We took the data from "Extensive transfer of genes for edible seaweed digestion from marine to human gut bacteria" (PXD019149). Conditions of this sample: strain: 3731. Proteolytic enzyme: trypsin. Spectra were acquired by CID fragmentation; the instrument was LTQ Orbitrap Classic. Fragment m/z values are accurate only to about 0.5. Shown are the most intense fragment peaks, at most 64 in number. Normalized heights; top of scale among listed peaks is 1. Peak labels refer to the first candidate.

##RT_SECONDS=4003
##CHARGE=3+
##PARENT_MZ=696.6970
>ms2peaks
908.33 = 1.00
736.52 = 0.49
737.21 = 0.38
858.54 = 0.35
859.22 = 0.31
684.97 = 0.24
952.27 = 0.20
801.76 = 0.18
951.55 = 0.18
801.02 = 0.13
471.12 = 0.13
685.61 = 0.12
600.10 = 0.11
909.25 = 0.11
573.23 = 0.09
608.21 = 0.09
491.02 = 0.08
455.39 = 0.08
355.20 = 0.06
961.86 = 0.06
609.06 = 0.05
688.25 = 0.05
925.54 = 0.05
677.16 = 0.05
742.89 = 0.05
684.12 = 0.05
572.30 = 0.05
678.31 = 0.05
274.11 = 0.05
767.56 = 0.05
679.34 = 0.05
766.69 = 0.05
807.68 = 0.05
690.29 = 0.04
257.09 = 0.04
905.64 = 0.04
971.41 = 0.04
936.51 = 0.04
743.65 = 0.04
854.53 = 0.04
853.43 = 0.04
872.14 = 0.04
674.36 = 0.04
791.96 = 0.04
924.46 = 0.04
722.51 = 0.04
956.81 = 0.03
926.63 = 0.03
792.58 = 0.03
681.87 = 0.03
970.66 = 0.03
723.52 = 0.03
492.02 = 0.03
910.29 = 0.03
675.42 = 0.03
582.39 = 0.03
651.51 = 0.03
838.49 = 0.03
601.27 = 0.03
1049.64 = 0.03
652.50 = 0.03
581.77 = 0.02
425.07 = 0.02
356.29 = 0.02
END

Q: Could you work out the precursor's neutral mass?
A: 2087.069 Da, which is the difference m/z − 1.00728 multiplied by 3.

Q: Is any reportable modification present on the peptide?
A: None to report.

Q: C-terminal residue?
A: K, that is, lysine.

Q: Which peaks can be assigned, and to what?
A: 1049.64 = y10, 736.52 = y14 2+, 801.02 = y15 2+ +E, 858.54 = y16 2+ +D, 908.33 = y17 2+ +V, 951.55 = y18 2+ +S, 274.11 = b2 +WS, 355.20 = b3-H2O

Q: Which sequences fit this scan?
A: WSVDEPIVISTADAESLKK
Probability: 0.99

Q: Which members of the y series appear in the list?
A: y10, y14, y15, y16, y17 and y18.

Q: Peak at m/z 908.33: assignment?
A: The identity of the m/z 908.33 peak is y17 2+: the last 17 residues (VDEPIVISTADAESLKK), charge 2+.

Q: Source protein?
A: V-type ATP synthase subunit E (K0H07_15640, A0AAW4ZD09), residues 117 to 135; number of other genes with the same peptide: 2.